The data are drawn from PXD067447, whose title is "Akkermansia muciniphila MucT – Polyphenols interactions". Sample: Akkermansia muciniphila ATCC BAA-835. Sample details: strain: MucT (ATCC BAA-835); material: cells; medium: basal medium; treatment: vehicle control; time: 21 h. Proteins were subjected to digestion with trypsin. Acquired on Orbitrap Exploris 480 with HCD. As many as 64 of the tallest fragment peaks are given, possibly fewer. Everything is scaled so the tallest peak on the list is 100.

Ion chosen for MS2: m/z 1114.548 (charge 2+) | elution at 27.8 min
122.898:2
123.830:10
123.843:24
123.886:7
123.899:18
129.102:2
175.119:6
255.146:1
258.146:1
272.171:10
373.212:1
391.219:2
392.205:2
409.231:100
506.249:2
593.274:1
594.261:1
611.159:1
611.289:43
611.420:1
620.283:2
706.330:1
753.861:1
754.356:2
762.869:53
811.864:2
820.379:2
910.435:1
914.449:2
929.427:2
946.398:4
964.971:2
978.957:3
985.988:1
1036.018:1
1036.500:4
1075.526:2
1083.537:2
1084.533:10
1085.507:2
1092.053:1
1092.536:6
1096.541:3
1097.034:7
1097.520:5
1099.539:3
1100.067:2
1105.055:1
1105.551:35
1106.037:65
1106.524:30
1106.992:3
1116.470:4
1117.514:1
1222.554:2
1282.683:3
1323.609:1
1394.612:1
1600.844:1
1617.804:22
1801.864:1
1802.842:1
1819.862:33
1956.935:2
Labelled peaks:
409.231 y3
1106.037 parent-NH3(2+)
762.869 y13(2+)
611.289 y5
1105.551 parent-H2O(2+)
1819.862 b17
1617.804 b15
272.171 y2
175.119 y1
946.398 y8
978.957 b18(2+)
1282.683 b12
820.379 y14(2+)
1956.935 b18
392.205 y3-NH3
391.219 y3-H2O
811.864 y14-NH3(2+)
754.356 y13-NH3(2+)
929.427 y16(2+)
1222.554 y10-NH3
620.283 y10(2+)
506.249 y4-H2O
255.146 y2-NH3
1802.842 b17-NH3
706.330 y12(2+)
258.146 b3
985.988 y17(2+)
753.861 y13-H2O(2+)
594.261 y5-NH3
1801.864 b17-H2O
910.435 b17(2+)
593.274 y5-H2O
1394.612 y12-NH3
Sequence: GLSIAFDLATHRGYDSDHPR
Reliability: confident
Mods: none; Intensity explained: 72%; Cleavages seen: 11 of 19; Source protein: methylmalonyl-CoA mutase (Amuc_1983, B2UNS8); Taxon: Akkermansia muciniphila; Measured neutral mass: 2227.081 Da; Order taken from the database: G1-S3, A5-F6, A9-T10, H11-R12, G13-D15, S16-D17